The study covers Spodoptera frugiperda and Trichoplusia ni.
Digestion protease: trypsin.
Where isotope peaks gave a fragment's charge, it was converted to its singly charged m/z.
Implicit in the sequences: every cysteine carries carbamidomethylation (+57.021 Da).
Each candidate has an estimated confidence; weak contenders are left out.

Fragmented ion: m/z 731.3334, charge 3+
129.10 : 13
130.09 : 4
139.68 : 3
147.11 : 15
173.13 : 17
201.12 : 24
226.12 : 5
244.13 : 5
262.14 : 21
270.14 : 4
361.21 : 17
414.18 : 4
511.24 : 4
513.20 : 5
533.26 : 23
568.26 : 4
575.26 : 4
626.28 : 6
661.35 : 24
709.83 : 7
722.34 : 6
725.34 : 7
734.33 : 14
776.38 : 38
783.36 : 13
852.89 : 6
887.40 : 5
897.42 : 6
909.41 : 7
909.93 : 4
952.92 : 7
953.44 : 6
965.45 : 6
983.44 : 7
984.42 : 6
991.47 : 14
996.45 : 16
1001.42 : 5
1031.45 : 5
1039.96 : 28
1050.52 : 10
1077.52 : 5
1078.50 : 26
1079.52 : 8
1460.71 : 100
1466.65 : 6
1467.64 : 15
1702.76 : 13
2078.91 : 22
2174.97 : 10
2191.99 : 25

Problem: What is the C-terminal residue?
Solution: K (lysine).

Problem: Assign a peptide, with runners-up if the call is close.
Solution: {"ISSSNHVGNSMSSQN[Deamidated]KGDVDK": "near certain"}

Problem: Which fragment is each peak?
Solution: y1 at 147.11 | y2 at 262.14 | y3 at 361.21 | y5 at 533.26 | y6 at 661.35 | y7 at 776.38 | y9 at 991.47 | y10 at 1078.50 | y14 at 1467.64 | y14²⁺ at 734.33 | y17²⁺ at 909.41 | y18²⁺ at 952.92 | y19²⁺ at 996.45 | y20 at 2078.91 | y20²⁺ at 1039.96 | b2 at 201.12 | b6 at 626.28 | b7 at 725.34 | b10 at 983.44 | y1-H2O at 129.10 | y1-NH3 at 130.09 | y2-H2O at 244.13 | y8-NH3 at 887.40 | y20-NH3²⁺ at 1031.45 | b3-H2O at 270.14 | b10-H2O at 965.45 | a2 at 173.13 | precursor at 2191.99

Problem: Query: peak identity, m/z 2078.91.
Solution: The identity of the m/z 2078.91 peak is y20: the last 20 residues (SSSNHVGNSMSSQNKGDVDK), charge 1+.

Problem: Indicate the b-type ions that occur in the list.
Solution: b2, b6, b7 and b10.